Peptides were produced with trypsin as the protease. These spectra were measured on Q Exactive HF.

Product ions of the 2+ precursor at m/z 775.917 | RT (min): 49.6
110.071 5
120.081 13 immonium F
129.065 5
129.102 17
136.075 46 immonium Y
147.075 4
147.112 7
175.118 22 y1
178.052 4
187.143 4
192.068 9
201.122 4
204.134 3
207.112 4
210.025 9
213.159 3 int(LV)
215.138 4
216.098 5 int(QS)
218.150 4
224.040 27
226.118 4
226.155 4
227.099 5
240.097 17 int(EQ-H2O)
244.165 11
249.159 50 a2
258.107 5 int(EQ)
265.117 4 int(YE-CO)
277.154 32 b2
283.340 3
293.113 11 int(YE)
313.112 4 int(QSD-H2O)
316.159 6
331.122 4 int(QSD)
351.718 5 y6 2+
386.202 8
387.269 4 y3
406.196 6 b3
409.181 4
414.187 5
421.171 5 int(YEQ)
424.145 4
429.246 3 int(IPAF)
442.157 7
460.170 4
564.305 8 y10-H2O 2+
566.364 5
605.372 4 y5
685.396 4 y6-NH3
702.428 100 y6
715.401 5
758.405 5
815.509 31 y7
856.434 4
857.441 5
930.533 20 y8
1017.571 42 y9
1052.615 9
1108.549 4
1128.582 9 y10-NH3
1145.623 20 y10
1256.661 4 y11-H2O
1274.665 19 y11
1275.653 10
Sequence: LYEQSDIPAFLVR (confident, 99%)
Modified residues: none
Formula: C72H111N17O21
Backbone bonds with an ion: 9 of 12
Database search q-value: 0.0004
Stretches of unproven order: L1-Y2, A9-F10, L11-V12